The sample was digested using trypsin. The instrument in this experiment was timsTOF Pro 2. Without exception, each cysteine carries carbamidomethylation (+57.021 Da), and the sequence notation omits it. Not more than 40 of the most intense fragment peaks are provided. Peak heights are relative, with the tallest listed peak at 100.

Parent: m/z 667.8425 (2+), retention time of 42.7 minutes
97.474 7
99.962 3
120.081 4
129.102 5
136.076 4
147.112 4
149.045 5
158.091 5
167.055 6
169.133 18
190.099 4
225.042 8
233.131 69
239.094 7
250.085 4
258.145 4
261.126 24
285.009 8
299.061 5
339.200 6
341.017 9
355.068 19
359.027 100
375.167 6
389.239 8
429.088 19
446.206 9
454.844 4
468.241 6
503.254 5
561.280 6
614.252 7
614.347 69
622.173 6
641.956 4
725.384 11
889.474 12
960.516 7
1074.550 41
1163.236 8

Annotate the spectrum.
147.112 y1 +K
389.239 y3 +IE
614.347 y5 +PQ
889.474 y7 +FQ
960.516 y8 +A
1074.550 y9 +N
261.126 b2 +M[Oxidation]I
375.167 b3 +N
446.206 b4 +A
129.102 y1-H2O
258.145 y2-H2O
725.384 y6-NH3
233.131 a2
339.200 int(PQI)
468.241 int(PQIE)
120.081 imm(F)

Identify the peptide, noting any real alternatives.
M[Oxidation]INAFQPQIEK
P(correct): 0.99

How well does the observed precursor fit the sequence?
Theory gives m/z 667.8423; the error is then +0.3 ppm.

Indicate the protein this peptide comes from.
asparagine synthase (glutamine-hydrolyzing) (GSPATT00000284001, Q6BFY9), residues 427 to 437.

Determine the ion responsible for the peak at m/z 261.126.
The signal at m/z 261.126 corresponds to b2, namely the first 2 residues (MI), charge 1+.

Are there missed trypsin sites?
The peptide contains none.